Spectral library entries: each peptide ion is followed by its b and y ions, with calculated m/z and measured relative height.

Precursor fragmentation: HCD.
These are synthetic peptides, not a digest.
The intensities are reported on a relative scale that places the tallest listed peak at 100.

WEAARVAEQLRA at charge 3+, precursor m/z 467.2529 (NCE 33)
246.156 Th / 1 y2,
316.129 Th / 2 b2,
359.240 Th / 2 y3,
471.778 Th / 3 y8²⁺,
487.299 Th / 6 y4,
507.296 Th / 19 y9²⁺,
542.815 Th / 65 y10²⁺,
607.336 Th / 100 y11²⁺,
616.341 Th / 4 y5,
687.378 Th / 5 y6,
786.447 Th / 3 y7

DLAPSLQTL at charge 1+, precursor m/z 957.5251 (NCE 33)
132.102 Th / 19 y1,
229.118 Th / 50 b2,
233.150 Th / 9 y2,
300.155 Th / 51 b3,
361.208 Th / 27 y3,
397.208 Th / 10 b4,
474.292 Th / 7 y4,
484.240 Th / 12 b5,
561.324 Th / 4 y5,
597.324 Th / 12 b6,
658.377 Th / 100 y6,
725.383 Th / 5 b7,
729.414 Th / 13 y7,
826.430 Th / 2 b8

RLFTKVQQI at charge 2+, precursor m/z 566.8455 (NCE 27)
132.102 Th / 5 y1,
260.160 Th / 40 y2,
270.192 Th / 8 b2,
373.240 Th / 3 b6²⁺,
388.219 Th / 18 y3,
417.261 Th / 16 b3,
437.269 Th / 21 b7²⁺,
487.287 Th / 10 y4,
501.298 Th / 69 b8²⁺,
518.309 Th / 31 b4,
615.382 Th / 6 y5,
646.404 Th / 38 b5,
716.430 Th / 5 y6,
745.472 Th / 70 b6,
873.531 Th / 100 b7,
976.583 Th / 4 y8

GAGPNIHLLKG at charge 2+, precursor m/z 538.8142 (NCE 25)
129.066 Th / 7 b2,
186.087 Th / 5 b3,
204.134 Th / 31 y2,
317.218 Th / 16 y3,
430.302 Th / 11 y4,
446.274 Th / 36 y8²⁺,
474.785 Th / 100 y9²⁺,
501.298 Th / 11 b10²⁺,
510.303 Th / 18 y10²⁺,
567.361 Th / 21 y5,
647.326 Th / 11 b7,
680.445 Th / 6 y6,
760.410 Th / 19 b8,
794.488 Th / 4 y7,
873.494 Th / 46 b9,
891.541 Th / 12 y8,
948.562 Th / 14 y9

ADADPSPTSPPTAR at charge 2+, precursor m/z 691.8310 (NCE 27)
175.119 Th / 3 y1,
187.071 Th / 21 b2,
246.156 Th / 2 y2,
258.108 Th / 12 b3,
373.135 Th / 40 b4,
413.725 Th / 47 y8²⁺,
444.257 Th / 3 y4,
457.241 Th / 6 y9²⁺,
470.188 Th / 5 b5,
505.767 Th / 100 y10²⁺,
541.309 Th / 44 y5,
557.220 Th / 22 b6,
563.280 Th / 15 y11²⁺,
598.799 Th / 3 y12²⁺,
628.341 Th / 13 y6,
729.389 Th / 5 y7,
755.321 Th / 3 b8,
826.442 Th / 66 y8,
842.353 Th / 11 b9,
913.474 Th / 15 y9,
1010.527 Th / 64 y10,
1125.553 Th / 4 y11,
1196.591 Th / 1 y12

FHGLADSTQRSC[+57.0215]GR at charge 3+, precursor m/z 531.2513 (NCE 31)
285.135 Th / 25 b2,
342.156 Th / 3 b3,
476.225 Th / 22 y8²⁺,
479.203 Th / 1 y4,
533.738 Th / 2 y9²⁺,
569.257 Th / 7 y10²⁺,
625.799 Th / 8 y11²⁺,
641.304 Th / 1 b6,
654.310 Th / 100 y12²⁺,
722.839 Th / 3 y13²⁺

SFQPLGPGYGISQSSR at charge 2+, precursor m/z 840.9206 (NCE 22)
235.108 Th / 5 b2,
349.183 Th / 3 y3,
363.166 Th / 22 b3,
460.219 Th / 3 b4,
554.773 Th / 1 y11²⁺,
564.274 Th / 7 y5,
573.303 Th / 11 b5,
630.325 Th / 15 b6,
659.841 Th / 100 y13²⁺,
723.870 Th / 27 y14²⁺,
734.379 Th / 8 y7,
947.462 Th / 4 b9,
1051.517 Th / 24 y10,
1108.538 Th / 24 y11,
1117.568 Th / 4 b11,
1221.622 Th / 3 y12,
1318.675 Th / 42 y13

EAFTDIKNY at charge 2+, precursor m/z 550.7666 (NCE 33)
182.081 Th / 84 y1,
201.087 Th / 73 b2,
296.124 Th / 35 y2,
348.155 Th / 11 b3,
377.193 Th / 13 y6²⁺,
403.208 Th / 7 b7²⁺,
424.219 Th / 100 y3,
450.727 Th / 15 y7²⁺,
537.303 Th / 46 y4,
564.230 Th / 5 b5,
652.330 Th / 53 y5,
753.378 Th / 70 y6,
900.446 Th / 28 y7,
919.452 Th / 12 b8

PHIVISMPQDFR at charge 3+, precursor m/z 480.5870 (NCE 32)
175.119 Th / 5 y1,
235.119 Th / 29 b2,
322.187 Th / 53 y2,
324.197 Th / 3 b6²⁺,
331.666 Th / 55 y5²⁺,
348.203 Th / 15 b3,
437.214 Th / 15 y3,
447.271 Th / 20 b4,
560.355 Th / 10 b5,
565.273 Th / 25 y4,
647.388 Th / 22 b6,
662.326 Th / 100 y5,
778.428 Th / 3 b7,
793.366 Th / 3 y6,
880.398 Th / 4 y7